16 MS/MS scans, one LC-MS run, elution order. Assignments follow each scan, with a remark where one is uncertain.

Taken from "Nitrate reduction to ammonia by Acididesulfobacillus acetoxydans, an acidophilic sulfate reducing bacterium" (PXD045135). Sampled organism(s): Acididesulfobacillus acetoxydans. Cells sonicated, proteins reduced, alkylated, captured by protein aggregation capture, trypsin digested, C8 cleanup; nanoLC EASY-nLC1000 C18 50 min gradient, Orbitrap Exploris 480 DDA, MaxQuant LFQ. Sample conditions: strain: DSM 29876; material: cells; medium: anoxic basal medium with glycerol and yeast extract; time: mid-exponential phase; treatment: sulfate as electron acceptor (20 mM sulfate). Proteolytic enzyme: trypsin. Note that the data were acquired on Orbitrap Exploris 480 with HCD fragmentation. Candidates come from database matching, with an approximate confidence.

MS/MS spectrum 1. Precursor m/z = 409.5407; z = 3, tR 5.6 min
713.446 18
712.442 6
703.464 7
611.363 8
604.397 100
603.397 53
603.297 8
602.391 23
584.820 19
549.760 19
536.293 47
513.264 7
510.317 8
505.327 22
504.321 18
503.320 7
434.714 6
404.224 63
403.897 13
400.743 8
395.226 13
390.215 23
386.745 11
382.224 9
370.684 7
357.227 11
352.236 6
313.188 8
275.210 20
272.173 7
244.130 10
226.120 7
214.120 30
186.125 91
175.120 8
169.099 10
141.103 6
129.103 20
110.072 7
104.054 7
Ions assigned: y1 +R (175.120), y4 +WQN (603.297), y5^2 +H (370.684), y7^2 +GA (434.714), y9^2 +TE (549.760), b5^2 (244.130), immonium H (110.072)
Candidates:
1. KTEGAHWQNR, probability 90%
Precursor mass error: +4.1 ppm
Backbone bonds with an ion: 5 of 9
Residues whose order the peaks leave open: T2-E3, G4-A5, W7-N9

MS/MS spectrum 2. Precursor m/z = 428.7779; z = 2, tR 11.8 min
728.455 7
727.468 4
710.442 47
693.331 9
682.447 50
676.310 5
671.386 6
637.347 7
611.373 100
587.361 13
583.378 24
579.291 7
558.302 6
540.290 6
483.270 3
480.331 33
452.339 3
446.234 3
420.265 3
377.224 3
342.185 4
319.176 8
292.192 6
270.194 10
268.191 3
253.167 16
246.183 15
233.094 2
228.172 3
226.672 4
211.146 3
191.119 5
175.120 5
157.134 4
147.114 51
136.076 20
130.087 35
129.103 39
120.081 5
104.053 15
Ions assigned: y1 +K (147.114), y2 +V (246.183), y3 +M (377.224), y5 +PL (587.361), b2 +IR (270.194), b4 +PL (480.331), b5 +M (611.373), b6 +V (710.442), y1-H2O (129.103), y1-NH3 (130.087), y2-H2O (228.172), b2-NH3 (253.167), a4 (452.339), a5 (583.378), a6 (682.447), p-NH3^2 (420.265), PL internal (211.146), PLM internal (342.185), immonium M (104.053)
Candidates:
1. IRPLMVK, probability 98%
Precursor mass error: +5.6 ppm
Backbone bonds with an ion: 4 of 6
Residues whose order the peaks leave open: I1-R2, P3-L4

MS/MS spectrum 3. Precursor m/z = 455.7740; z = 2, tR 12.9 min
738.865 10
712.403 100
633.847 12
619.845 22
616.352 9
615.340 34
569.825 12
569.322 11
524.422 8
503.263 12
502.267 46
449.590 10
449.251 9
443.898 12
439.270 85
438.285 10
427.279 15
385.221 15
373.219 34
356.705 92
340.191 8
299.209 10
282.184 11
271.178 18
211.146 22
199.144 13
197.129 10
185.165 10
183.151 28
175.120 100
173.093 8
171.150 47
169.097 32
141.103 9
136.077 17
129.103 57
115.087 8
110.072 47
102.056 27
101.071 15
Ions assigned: y1 +R (175.120), y3 +PT (373.219), y4 +E (502.267), y5 +L (615.340), y6 +P (712.403), y6^2 (356.705), b2 +VV (199.144), a2 (171.150), PL-CO internal (183.151), VP internal (197.129), PL internal (211.146), PLE internal (340.191), immonium E (102.056)
Candidates:
1. VVPLEPTR, probability 99%
Precursor mass error: +5.6 ppm
Backbone bonds with an ion: 5 of 7
Residues whose order the peaks leave open: P6-T7

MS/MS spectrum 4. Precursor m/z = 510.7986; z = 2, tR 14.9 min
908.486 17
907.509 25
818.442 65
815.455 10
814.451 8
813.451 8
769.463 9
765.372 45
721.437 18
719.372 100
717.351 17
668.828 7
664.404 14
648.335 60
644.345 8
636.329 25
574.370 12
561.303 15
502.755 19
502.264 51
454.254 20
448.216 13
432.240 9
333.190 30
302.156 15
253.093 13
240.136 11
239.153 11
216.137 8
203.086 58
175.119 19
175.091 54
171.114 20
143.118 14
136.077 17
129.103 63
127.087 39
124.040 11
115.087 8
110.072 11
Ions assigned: y1 +R (175.119), y5 (574.370), y6 +F (721.437), y8 +GE (907.509), y8^2 (454.254), b2 +IG (171.114), a2 (143.118)
Candidates:
1. IGEFASKLR, probability 90%
Precursor mass error: +6.1 ppm
Backbone bonds with an ion: 5 of 8
Residues whose order the peaks leave open: A5-L8

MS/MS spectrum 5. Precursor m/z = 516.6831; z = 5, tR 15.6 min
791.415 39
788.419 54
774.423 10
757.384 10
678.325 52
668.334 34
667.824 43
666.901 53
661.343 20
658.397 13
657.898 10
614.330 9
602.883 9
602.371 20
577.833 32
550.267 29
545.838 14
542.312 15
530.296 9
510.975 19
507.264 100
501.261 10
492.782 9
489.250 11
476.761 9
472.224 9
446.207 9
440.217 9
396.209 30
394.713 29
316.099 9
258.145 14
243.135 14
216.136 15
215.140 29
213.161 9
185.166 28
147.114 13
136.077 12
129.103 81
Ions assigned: y1 +K (147.114), y7 (757.384), y9^2 +VK (492.782), y10^2 +V (542.312), y11^2 +A (577.833), y1-H2O (129.103), y5-H2O^2 (258.145), b4-H2O (440.217)
Candidates:
1. EAKEPESGKDALGLAVVKHSGETVK, probability 60%

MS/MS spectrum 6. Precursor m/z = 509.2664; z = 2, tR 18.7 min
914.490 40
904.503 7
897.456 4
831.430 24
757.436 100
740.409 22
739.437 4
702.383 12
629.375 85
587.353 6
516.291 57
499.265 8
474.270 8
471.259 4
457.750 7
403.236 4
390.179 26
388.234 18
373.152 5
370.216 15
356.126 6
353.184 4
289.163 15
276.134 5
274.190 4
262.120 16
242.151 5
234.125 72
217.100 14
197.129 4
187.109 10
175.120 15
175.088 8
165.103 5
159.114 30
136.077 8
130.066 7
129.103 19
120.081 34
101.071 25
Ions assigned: y1 +R (175.120), y2 +V (274.190), y3 +E (403.236), y4 +A (474.270), y5 +L (587.353), y6 +D (702.383), y7 +E (831.430), b2 +SV (187.109), a2 (159.114)
Candidates:
1. SVEDLAEVR, probability 90%
Precursor mass error: +4.3 ppm
Backbone bonds with an ion: 7 of 8
Residues whose order the peaks leave open: S1-V2

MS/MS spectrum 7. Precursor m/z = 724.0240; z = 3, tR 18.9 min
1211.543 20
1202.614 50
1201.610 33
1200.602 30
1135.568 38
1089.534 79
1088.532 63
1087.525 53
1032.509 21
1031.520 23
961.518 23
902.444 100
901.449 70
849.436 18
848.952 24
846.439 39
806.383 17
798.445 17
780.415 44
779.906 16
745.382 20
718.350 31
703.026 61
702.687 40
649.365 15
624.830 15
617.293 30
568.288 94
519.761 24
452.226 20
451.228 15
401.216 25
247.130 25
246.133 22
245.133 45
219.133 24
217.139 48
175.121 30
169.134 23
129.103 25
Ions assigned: y1 +R (175.121), y3 +PE (401.216), y5 +SE (617.293), y6 +K (745.382), y7 +T (846.439), b7 (806.383), b10 +FEE (1211.543), y10-NH3 (1200.602), p-CH4SO^3 (702.687), p-NH3^3 (718.350), p-CH4SO^3 M+1 (703.026), y10-NH3 M+1 (1201.610)
Candidates:
1. RQM(ox)SVSTFEEITKSEPER, probability 90%
Precursor mass error: +6.0 ppm
Backbone bonds with an ion: 7 of 17
Residues whose order the peaks leave open: R1-T7, F8-E10, S14-E15, P16-E17

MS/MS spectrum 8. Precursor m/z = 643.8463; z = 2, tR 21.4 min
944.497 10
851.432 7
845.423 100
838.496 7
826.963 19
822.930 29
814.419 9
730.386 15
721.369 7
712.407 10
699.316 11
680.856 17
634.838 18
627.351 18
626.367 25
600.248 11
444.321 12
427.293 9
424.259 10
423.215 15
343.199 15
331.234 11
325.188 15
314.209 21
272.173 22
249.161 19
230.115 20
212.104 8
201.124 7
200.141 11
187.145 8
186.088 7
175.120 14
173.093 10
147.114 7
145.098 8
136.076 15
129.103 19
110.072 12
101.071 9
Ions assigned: y1 +K (147.114), y8 (845.423), y8^2 (423.215), y9 +V (944.497), b2 +QT (230.115), b3 +L (343.199), y1-H2O (129.103), b2-H2O (212.104), b3-H2O (325.188), b4-H2O (424.259), a1 (101.071), p-H2O^2 (634.838), TLV internal (314.209), PGMNAE internal (600.248)
Candidates:
1. QTLVPGMNAEVK, probability 90%
Precursor mass error: +6.2 ppm
Backbone bonds with an ion: 4 of 11
Residues whose order the peaks leave open: Q1-T2, P5-V11

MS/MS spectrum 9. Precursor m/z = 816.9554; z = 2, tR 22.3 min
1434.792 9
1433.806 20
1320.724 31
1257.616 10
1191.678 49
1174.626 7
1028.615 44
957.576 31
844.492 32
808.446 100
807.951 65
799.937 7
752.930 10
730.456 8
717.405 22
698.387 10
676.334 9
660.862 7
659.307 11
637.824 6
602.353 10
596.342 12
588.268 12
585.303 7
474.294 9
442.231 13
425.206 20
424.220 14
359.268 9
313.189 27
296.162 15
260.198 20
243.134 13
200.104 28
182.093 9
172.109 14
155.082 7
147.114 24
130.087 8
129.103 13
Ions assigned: y1 +K (147.114), y2 +L (260.198), y3 +V (359.268), y4 +D (474.294), y5 +Q (602.353), y6 +K (730.456), y7 +N (844.492), y8 +I (957.576), y9 +A (1028.615), y10 +Y (1191.678), y10^2 (596.342), y11 +E (1320.724), y11^2 (660.862), y12 +L (1433.806), y12^2 (717.405), y13^2 +A (752.930), b2 +QA (200.104), b3 +L (313.189), b4 +E (442.231), b6 +YA (676.334), b11^2 (637.824), y1-H2O (129.103), y1-NH3 (130.087), b2-H2O (182.093), b3-NH3 (296.162), b4-H2O (424.220), b4-NH3 (425.206), b5-NH3 (588.268), b6-NH3 (659.307), b11-NH3 (1257.616), a2 (172.109), p-H2O^2 (807.951), p-NH3^2 (808.446), LE internal (243.134)
Candidates:
1. QALEYAINKQDVLK, probability 99%
Precursor mass error: +4.9 ppm
Backbone bonds with an ion: 13 of 13
Residues whose order the peaks leave open: none

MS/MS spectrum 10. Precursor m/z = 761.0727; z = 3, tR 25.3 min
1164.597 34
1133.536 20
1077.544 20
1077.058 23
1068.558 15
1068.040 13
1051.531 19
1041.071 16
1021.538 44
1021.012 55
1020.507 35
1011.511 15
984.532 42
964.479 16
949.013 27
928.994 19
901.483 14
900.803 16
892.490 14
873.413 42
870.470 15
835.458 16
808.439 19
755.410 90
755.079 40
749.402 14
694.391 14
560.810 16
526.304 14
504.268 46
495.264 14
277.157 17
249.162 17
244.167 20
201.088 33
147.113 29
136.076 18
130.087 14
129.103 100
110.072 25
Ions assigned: y1 +K (147.113), y17^2 (1020.507), y18^2 +I (1077.058), b17^2 (1011.511), b18^2 +L (1068.040), y1-H2O (129.103), y1-NH3 (130.087), immonium Y (136.076), y17^2 M+1 (1021.012)
Candidates:
1. KILEEADEETKKEYSDILK, probability 60%

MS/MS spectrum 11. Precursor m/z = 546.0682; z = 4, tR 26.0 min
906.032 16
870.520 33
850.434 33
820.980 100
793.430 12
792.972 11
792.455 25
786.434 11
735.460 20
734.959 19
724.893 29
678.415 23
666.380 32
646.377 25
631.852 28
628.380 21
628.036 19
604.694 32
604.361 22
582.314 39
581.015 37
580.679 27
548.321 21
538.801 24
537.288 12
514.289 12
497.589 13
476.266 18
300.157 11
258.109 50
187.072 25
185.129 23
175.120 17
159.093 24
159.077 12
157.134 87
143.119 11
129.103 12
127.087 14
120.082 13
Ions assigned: y1 +R (175.120), y12^2 (678.415), y13^2 +L (734.959), y15^2 +GD (820.980), y16^2 +V (870.520), y16^3 (580.679), y17^2 +A (906.032), y17^3 (604.361), y18^3 +A (628.036), y19^3 +D (666.380), b2 +AI (185.129), b3 +D (300.157), a2 (157.134), DA-CO internal (159.077), DA internal (187.072), DAA internal (258.109), y16^3 M+1 (581.015), y17^3 M+1 (604.694), y13^2 M+1 (735.460)
Candidates:
1. AIDAAVGDLTKISGQRPIVTR, probability 90%
Precursor mass error: +7.3 ppm
Backbone bonds with an ion: 8 of 20
Residues whose order the peaks leave open: A1-I2, G7-D8, T10-T20

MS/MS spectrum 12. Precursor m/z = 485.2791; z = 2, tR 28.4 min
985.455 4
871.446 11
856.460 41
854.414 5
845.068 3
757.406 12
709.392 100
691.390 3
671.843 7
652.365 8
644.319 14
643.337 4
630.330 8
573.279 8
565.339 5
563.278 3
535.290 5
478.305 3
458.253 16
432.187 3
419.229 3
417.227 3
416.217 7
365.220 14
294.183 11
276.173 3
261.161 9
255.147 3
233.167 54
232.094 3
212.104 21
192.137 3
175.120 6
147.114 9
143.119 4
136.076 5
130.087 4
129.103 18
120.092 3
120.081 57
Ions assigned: y1 +K (147.114), y2 +F (294.183), y3 +A (365.220), y4 +L (478.305), y5 +S (565.339), y6 +S (652.365), y7 +G (709.392), y8 +F (856.460), b2 +LF (261.161), y1-H2O (129.103), y1-NH3 (130.087), y2-H2O (276.173), a2 (233.167), GSS internal (232.094), SLAF internal (419.229), immonium F (120.081)
Candidates:
1. LFGSSLAFK, probability 99%
Precursor mass error: +10.8 ppm
Backbone bonds with an ion: 8 of 8
Residues whose order the peaks leave open: none

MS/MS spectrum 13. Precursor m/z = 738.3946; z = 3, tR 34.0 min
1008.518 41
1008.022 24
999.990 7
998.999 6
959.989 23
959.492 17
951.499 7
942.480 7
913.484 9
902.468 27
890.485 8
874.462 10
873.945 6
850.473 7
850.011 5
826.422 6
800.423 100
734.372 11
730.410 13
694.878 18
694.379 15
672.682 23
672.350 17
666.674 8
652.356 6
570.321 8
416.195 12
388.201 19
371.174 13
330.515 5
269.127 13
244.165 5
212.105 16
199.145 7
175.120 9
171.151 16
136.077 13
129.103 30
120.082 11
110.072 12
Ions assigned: y1 +R (175.120), y10^2 (570.321), y12^2 +TF (694.379), y14^2 +PD (800.423), y15^2 +F (873.945), y16^2 +G (902.468), y17^2 +N (959.492), y18^2 +P (1008.022), y18^3 (672.350), b2 +VV (199.145), b8 (826.422), y18-H2O^2 (998.999), a2 (171.151), PN internal (212.105), PNG internal (269.127), PNGF internal (416.195), immonium F (120.082), y18^3 M+1 (672.682), y12^2 M+1 (694.878), y17^2 M+1 (959.989), y18^2 M+1 (1008.518)
Candidates:
1. VVPNGFPDTFPAIGPEPFRR, probability 90%
Precursor mass error: +8.6 ppm
Backbone bonds with an ion: 8 of 19
Residues whose order the peaks leave open: P7-D8, T9-F10, P11-R19

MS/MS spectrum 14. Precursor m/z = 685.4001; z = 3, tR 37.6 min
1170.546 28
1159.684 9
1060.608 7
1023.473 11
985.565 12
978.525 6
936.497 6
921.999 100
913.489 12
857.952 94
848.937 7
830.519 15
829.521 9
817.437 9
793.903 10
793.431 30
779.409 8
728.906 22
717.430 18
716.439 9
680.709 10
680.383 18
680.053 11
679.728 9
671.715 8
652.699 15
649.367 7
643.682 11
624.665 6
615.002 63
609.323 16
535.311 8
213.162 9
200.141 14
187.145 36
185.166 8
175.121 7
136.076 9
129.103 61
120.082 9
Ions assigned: y1 +R (175.121), y8 (985.565), b2 +KA (200.141), b10^2 (535.311), b12^2 +DL (649.367), p-NH3^3 (679.728)
Candidates:
1. KAAIRNESAKDLLNLLER, probability 60%

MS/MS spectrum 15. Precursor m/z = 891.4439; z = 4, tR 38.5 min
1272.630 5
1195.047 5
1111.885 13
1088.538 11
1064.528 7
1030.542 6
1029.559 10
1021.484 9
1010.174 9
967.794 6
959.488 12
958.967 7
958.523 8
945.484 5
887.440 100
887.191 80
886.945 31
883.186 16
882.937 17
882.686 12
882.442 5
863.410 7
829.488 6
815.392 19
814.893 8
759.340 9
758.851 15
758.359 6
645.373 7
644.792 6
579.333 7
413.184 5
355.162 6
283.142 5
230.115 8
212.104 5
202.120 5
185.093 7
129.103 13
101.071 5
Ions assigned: y8 (829.488), y9 +E (958.523), y10 +A (1029.559), y11^2 +K (579.333), y17^2 (958.967), y25^3 (945.484), y27^3 +GH (1010.174), y28^3 +Y (1064.528), y30^3 +AA (1111.885), b2 +QT (230.115), b2-H2O (212.104), b3-H2O (283.142), b4-NH3 (355.162), b12-NH3^2 (644.792), b14-H2O^2 (758.359), b14-NH3^2 (758.851), b15-H2O^2 (814.893), b15-NH3^2 (815.392), b18-NH3^2 (1021.484), b21-NH3^2 (1195.047), a1 (101.071), a2 (202.120), p-H2O^4 (886.945), p-NH3^4 (887.191), PWE internal (413.184), p-NH3^4 M+1 (887.440)
Candidates:
1. QTAAYGHFGRTDLDLPWEMTDKAEALKEQAGL, probability 90%
Precursor mass error: +7.5 ppm
Backbone bonds with an ion: 9 of 31
Residues whose order the peaks leave open: Q1-T2, G6-H7, F8-L15, P16-D21, A25-L32

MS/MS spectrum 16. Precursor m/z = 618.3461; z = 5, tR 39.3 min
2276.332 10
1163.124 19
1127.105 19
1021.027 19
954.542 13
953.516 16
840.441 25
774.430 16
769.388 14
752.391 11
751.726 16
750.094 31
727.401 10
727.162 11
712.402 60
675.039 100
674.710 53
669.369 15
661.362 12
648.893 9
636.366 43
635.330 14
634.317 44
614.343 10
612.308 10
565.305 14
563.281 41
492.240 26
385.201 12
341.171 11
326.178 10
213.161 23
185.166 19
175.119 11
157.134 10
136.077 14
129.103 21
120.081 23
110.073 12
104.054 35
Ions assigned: y1 +R (175.119), y12^2 (648.893), y18^3 (636.366), y19^3 +D (674.710), y20^3 +I (712.402), y21^3 +I (750.094), b8 (769.388), b8^2 (385.201), b9 +A (840.441), b10 +I (953.516), b7-NH3^2 (341.171), a2 (157.134), y19^3 M+1 (675.039)
Candidates:
1. ALGRGENAAIIDGNQPVDRVAAAIRAELAR, probability 60%
Looks chimeric with: IVVAYDKTGKPITTHDLEVDGAMAAWMR [z=5] - b2 (213.161), y3 (492.240), y4 (563.281), y5 (634.317), b6 (661.362)